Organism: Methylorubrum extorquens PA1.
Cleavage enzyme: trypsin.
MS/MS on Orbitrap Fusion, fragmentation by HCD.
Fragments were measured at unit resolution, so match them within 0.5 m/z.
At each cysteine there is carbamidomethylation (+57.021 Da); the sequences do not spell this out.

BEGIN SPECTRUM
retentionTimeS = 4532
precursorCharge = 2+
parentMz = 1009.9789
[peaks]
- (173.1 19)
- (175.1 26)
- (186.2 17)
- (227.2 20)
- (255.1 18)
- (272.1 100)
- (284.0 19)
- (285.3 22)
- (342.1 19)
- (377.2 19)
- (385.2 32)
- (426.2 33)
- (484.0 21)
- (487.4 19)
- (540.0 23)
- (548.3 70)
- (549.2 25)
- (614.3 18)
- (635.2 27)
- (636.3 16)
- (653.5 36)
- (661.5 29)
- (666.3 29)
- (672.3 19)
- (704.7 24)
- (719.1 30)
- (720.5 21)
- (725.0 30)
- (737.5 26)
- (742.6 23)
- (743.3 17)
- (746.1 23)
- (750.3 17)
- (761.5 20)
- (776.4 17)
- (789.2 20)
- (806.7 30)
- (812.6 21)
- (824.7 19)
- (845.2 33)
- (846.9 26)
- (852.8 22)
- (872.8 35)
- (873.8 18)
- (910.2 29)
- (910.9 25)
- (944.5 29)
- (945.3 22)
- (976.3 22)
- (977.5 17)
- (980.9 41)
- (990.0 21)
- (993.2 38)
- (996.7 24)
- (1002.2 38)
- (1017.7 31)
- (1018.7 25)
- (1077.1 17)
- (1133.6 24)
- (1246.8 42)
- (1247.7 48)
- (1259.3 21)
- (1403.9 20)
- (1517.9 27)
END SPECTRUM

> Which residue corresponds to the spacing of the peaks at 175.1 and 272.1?
Delta = 97.0; match: proline (P) (residue mass 97.1).

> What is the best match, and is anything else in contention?
MSGPEDGVNDGADIIYLPR
Match probability: 99%
Competing matches: none in contention

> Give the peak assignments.
* 272.1 = y2+
* 548.3 = y4+
* 1246.8 = y11+
* 1002.2 = b10+
* 872.8 = y16++
* 385.2 = y3+
* 1017.7 = y9+
* 944.5 = y18++
* 661.5 = y5+
* 1517.9 = y14+
* 175.1 = y1+
* 549.2 = y4+ M+1
* 1018.7 = y9+ M+1
* 484.0 = b5-H2O+
* 255.1 = y2-NH3+

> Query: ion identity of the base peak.
m/z 272.1 is y2+: the last 2 residues (PR), charge 1+.

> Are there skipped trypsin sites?
It has none.

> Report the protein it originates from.
DUF58 domain-containing protein (TK0001_1310, A0A2N9AKY3), residues 1 to 19 (other genes whose proteins hold it: 1).

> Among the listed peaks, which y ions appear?
y1, y2, y3, y4, y5, y9, y11, y14, y16 and y18.